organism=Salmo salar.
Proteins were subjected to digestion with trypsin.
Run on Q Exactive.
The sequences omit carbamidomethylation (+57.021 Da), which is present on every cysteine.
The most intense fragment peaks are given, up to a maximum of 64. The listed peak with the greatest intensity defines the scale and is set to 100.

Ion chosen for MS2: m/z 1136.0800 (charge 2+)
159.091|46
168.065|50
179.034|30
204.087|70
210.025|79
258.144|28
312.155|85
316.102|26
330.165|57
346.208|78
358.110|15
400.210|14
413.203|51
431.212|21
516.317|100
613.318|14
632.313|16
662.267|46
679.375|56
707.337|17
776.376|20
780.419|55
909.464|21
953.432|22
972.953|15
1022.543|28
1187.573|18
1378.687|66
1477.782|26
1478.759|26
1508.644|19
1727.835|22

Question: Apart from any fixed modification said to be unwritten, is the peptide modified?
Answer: No reportable modification.

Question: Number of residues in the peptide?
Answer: 20 residues long.

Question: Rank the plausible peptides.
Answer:
  ISELTSYVNNQIETYGIAQK - 95%

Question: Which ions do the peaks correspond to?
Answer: 346.208 = y3+ | 516.317 = y5+ | 679.375 = y6+ | 780.419 = y7+ | 909.464 = y8+ | 1022.543 = y9+ | 1378.687 = y12+ | 1477.782 = y13+ | 1727.835 = y15+ | 330.165 = b3+ | 258.144 = y2-NH3+ | 312.155 = b3-H2O+ | 613.318 = b6-H2O+ | 776.376 = b7-H2O+ | 431.212 = int SELT

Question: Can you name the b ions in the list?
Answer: b3.

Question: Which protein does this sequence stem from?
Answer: Apolipoprotein B-100 (apoba, A0A1S3SQ44), residues 2390 to 2409.

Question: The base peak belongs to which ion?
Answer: The ion observed at m/z 516.317 is y5+. It represents the last 5 residues (GIAQK), charge 1+.

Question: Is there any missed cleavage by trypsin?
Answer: No missed cleavages.